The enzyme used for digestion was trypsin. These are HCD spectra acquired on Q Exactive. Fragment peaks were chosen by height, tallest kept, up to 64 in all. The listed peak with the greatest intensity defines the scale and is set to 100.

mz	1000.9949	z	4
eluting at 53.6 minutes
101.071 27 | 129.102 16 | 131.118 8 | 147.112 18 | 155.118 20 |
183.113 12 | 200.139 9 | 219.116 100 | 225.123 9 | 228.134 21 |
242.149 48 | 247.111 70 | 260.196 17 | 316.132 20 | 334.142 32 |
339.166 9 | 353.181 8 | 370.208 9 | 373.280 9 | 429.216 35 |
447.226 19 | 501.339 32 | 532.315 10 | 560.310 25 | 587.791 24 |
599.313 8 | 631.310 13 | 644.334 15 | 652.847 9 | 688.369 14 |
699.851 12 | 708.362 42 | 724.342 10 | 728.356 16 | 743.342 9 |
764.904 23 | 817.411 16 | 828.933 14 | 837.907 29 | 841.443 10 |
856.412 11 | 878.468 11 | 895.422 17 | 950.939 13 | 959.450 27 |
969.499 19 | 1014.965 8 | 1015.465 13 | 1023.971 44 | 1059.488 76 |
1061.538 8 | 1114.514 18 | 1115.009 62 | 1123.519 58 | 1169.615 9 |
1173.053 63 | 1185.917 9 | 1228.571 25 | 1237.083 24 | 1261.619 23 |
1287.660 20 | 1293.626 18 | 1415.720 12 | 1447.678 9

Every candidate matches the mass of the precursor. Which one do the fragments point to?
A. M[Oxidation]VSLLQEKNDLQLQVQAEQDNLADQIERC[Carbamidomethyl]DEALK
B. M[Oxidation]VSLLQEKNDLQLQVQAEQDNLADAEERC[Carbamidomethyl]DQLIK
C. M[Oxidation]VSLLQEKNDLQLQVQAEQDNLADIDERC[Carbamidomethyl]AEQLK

B, which is M[Oxidation]VSLLQEKNDLQLQVQAEQDNLADAEERC[Carbamidomethyl]DQLIK. Ion matches (b and y): 29 for A, 32 for B and 29 for C.

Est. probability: 99%
Ion assignments: 101.07 is Imm-Q; 129.10 is y1-H2O; 147.11 is y1; 183.11 is b2-CH4SO; 200.14 is int(QV-CO); 219.12 is a2; 228.13 is int(QV); 242.15 is int(LQ); 247.11 is b2; 260.20 is y2; 316.13 is b3-H2O; 334.14 is b3; 370.21 is int(QLQ); 373.28 is y3; 429.22 is b4-H2O; 447.23 is b4; 501.34 is y4; 532.32 is a5; 560.31 is b5; 587.79 is b10^2+; 631.31 is y10^2+; 644.33 is b11^2+; 688.37 is b6; 699.85 is b12-NH3^2+; 708.36 is b12^2+; 724.34 is y12^2+; 764.90 is b13^2+; 817.41 is b7; 828.93 is b14^2+; 837.91 is y14^2+; 878.47 is b15^2+; 895.42 is y15^2+; 950.94 is y16-NH3^2+; 959.45 is y16^2+; 969.50 is b17-NH3^2+; 1014.97 is y17-H2O^2+; 1015.47 is y17-NH3^2+; 1023.97 is y17^2+; 1059.49 is y18^2+; 1061.54 is y8; 1114.51 is y19-H2O^2+; 1115.01 is y19-NH3^2+; 1123.52 is y19^2+; 1173.05 is y20^2+; 1228.57 is y21-NH3^2+; 1237.08 is y21^2+; 1261.62 is y10; 1287.66 is b11; 1293.63 is y22^2+; 1415.72 is b12; 1447.68 is y12